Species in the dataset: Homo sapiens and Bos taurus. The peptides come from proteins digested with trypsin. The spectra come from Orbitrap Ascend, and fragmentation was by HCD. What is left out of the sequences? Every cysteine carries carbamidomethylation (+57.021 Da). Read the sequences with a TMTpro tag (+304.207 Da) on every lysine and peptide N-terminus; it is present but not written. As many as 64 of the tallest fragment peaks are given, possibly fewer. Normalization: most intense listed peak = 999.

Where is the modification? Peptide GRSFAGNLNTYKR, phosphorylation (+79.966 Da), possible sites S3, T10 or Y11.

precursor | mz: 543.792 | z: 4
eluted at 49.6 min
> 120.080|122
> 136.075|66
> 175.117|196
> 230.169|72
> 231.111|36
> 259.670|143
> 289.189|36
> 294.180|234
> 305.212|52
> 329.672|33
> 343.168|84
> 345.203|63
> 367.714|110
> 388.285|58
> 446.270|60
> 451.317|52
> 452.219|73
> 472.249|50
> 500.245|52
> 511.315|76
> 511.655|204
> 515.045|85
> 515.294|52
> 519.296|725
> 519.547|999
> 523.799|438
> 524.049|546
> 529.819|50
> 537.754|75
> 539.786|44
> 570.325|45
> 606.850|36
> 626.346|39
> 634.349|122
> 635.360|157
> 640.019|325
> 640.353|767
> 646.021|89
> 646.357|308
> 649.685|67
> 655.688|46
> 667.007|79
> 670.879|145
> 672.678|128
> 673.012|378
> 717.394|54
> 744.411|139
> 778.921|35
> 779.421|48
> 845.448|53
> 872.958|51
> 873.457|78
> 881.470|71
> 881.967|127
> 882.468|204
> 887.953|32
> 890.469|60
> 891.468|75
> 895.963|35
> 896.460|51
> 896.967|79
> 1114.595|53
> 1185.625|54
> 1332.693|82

Evidence: y8++ at 635.360, y9++ at 670.879 and y10++ at 744.411. Fits S3. Does not fit T10. Ion(s) y8++ at 635.360, y9++ at 670.879 and y10++ at 744.411: match for S3, no match for Y11. It is on S3, making the peptide GRS[Phospho]FAGNLNTYKR.

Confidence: 99%
Matched peaks: {"immonium F": 120.080, "immonium Y": 136.075, "y1+": 175.117, "b2++": 259.670, "b3-H3PO4++": 294.180, "tag ion": 305.212, "b3++": 343.168, "b4-H3PO4++": 367.714, "b5++": 452.219, "prec-H3PO4++++": 519.296, "prec-H3PO4++++ M+1": 519.547, "b7++": 537.754, "y7++": 606.850, "y8++": 635.360, "y9++": 670.879, "y10++": 744.411, "y11-H3PO4++": 778.921, "y11-H3PO4++ M+1": 779.421}